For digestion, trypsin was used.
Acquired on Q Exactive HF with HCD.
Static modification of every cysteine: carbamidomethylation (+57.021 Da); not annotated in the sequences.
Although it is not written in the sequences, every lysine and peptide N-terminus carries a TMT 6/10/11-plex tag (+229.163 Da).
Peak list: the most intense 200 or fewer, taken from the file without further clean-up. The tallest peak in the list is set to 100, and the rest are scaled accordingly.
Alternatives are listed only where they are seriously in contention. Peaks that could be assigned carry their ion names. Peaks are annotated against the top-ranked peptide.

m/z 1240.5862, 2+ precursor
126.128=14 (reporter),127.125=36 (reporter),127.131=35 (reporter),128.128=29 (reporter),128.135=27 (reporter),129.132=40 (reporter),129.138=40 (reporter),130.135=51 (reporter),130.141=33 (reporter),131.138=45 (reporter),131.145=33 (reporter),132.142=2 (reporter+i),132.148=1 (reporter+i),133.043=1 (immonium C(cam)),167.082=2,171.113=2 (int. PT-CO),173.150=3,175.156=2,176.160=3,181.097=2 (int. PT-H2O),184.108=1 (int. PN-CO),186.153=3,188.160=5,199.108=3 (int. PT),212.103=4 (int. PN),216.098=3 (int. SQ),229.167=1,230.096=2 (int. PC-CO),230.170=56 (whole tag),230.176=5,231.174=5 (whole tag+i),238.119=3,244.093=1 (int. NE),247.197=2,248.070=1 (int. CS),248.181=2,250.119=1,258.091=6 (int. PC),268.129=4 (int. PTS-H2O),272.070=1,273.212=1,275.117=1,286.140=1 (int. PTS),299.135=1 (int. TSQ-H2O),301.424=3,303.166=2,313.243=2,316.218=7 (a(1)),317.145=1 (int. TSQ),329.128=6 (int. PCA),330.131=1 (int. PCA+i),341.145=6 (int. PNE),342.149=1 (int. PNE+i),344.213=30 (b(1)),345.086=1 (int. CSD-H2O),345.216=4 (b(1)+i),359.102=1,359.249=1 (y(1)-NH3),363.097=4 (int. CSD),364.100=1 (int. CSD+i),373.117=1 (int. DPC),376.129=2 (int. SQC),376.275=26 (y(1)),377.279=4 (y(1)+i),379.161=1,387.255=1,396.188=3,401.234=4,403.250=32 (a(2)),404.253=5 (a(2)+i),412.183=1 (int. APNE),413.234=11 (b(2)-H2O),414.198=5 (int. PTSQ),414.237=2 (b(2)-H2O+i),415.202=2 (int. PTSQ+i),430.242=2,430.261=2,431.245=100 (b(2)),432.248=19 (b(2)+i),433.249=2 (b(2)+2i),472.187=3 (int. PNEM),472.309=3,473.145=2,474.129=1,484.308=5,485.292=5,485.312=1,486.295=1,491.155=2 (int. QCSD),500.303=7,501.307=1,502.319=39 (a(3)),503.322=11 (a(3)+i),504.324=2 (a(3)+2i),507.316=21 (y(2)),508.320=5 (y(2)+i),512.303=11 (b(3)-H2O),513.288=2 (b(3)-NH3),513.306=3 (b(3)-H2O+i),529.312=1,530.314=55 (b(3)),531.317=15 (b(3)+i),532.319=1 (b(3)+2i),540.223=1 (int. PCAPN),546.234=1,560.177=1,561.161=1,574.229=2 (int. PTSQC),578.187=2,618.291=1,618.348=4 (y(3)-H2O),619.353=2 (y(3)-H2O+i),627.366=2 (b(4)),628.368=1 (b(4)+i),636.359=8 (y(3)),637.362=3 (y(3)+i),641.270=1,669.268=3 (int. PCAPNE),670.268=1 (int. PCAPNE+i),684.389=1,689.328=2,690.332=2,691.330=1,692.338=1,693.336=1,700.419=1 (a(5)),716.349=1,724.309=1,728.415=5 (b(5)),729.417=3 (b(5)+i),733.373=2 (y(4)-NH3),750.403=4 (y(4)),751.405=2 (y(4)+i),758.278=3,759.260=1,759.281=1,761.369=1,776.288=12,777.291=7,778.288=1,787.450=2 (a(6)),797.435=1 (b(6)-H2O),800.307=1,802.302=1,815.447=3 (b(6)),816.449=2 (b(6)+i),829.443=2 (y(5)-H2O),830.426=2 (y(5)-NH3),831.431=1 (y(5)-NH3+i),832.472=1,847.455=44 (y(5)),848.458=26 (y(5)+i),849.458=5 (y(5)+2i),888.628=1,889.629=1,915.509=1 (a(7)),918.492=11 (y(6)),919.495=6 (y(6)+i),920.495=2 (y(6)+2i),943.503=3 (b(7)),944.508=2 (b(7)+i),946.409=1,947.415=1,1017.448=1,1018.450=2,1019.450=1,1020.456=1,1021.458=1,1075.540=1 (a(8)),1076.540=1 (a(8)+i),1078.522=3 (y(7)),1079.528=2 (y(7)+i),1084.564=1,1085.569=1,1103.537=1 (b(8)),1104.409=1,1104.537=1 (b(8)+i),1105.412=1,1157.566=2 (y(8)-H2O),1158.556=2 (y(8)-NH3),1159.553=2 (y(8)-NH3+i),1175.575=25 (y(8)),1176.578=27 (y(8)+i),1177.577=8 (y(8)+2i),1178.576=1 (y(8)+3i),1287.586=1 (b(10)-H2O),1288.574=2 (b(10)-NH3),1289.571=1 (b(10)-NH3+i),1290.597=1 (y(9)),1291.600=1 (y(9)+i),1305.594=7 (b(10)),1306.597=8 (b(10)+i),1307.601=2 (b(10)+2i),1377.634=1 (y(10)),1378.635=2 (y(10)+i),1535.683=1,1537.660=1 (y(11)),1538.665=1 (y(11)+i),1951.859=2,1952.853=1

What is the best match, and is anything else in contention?
NSVPTSQCSDPCAPNEMK
Assignment confidence: confident, 99%
Could also be: none in contention

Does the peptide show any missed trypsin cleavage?
Zero missed sites.

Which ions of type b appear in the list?
b1, b2, b3, b4, b5, b6, b7, b8 and b10.